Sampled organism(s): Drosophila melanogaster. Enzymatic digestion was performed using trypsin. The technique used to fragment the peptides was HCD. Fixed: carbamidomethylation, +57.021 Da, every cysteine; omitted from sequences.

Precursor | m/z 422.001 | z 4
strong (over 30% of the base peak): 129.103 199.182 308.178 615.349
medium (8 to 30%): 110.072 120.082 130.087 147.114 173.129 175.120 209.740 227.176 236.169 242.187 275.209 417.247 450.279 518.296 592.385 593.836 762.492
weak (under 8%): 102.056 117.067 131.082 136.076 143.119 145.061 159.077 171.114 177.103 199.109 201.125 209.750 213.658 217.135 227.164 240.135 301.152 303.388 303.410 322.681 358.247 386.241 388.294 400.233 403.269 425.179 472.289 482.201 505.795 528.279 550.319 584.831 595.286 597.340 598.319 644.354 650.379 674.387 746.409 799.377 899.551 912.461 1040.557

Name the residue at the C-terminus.
Residue: lysine (K).

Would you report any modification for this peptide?
No, there is none to report.

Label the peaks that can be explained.
102.056 → imm(E)
110.072 → imm(H)
120.082 → imm(F)
129.103 → y1-H2O
130.087 → y1-NH3
147.114 → y1
242.187 → b2
275.209 → y2
358.247 → a4
386.241 → b4
388.294 → y3
425.179 → SAEH internal
450.279 → y8++
505.795 → y9-H2O++
550.319 → y10++
584.831 → y11-H2O++
592.385 → y5
593.836 → y11++
650.379 → y12++
762.492 → y7
899.551 → y8

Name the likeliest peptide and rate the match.
1. LKGSISAEHGIGFLKK - 0.99

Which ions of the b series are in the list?
b2 and b4.

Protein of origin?
D-2-hydroxyglutarate dehydrogenase, mitochondrial (CG3835, A0A0F6QCQ6), residues 483 to 498 (not unique: other genes encoding it, 1).